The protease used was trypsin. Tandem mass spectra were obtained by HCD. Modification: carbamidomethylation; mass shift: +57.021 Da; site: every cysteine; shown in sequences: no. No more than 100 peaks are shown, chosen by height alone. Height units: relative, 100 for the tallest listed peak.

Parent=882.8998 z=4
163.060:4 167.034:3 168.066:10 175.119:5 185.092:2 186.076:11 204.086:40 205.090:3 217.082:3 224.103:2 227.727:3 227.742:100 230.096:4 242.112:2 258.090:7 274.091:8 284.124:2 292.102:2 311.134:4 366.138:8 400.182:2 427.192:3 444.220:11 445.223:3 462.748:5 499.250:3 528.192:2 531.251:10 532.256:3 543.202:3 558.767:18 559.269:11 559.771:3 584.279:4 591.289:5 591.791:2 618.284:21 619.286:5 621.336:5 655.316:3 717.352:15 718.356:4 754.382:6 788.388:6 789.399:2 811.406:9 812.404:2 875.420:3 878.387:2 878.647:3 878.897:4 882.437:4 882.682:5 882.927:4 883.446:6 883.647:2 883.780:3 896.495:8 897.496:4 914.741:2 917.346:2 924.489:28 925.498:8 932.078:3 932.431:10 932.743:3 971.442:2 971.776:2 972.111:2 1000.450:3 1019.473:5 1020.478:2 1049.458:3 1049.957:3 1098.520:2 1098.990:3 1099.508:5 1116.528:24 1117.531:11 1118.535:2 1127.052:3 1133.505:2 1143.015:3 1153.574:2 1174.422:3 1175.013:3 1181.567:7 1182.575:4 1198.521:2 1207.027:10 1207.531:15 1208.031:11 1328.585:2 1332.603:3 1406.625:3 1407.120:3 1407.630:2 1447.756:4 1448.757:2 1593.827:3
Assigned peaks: y1 = 175.12; int PS = 185.09; int SE = 217.08; int PSG-H2O = 224.10; int PC-CO = 230.10; int PSG = 242.11; int PC = 258.09; int PDA = 284.12; int PSGSA = 400.18; y4-NH3 = 427.19; y4 = 444.22; y4 iso1 = 445.22; b10^2 = 462.75; int PSGSAV = 499.25; y5 = 531.25; y5 iso1 = 532.26; int PGGSED = 543.20; y12^2 = 558.77; y12^2 iso1 = 559.27; y12^2 iso2 = 559.77; b6 = 584.28; b12^2 = 591.29; b12^2 iso1 = 591.79; y6 = 618.28; y6 iso1 = 619.29; b7 = 655.32; y7 = 717.35; y7 iso1 = 718.36; b8 = 754.38; y8 = 788.39; b9 = 811.41; b9 iso1 = 812.40; y9 = 875.42; precursor-NH3^4 = 878.65; precursor-NH3^4 iso1 = 878.90; a10 = 896.50; a10 iso1 = 897.50; b10 = 924.49; b10 iso1 = 925.50; y11 = 1019.47; y11 iso1 = 1020.48; b22^2 = 1049.46; b22^2 iso1 = 1049.96; y12-H2O = 1098.52; b23^2 = 1098.99; y12-NH3 = 1099.51; y12 = 1116.53; y12 iso1 = 1117.53; y12 iso2 = 1118.54; b24-H2O^2 = 1133.51; a12 = 1153.57; b12 = 1181.57; b12 iso1 = 1182.58; b25^2 = 1207.03; b25^2 iso1 = 1207.53; b25^2 iso2 = 1208.03; y14 = 1332.60; b30^2 = 1406.63; b30^2 iso1 = 1407.12; b30^2 iso2 = 1407.63
Peptide call: SAGRPDAVGLPCPGGSEDTASDVSEPSGSAVSSPGDR, 0.99
Theoretical neutral mass: 3527.5707 Da | Cleavages seen: 17 of 36 | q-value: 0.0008 | Order taken from the database: S1-D6, P11-C12, P13-D22, S24-E25, S27-G28, P34-D36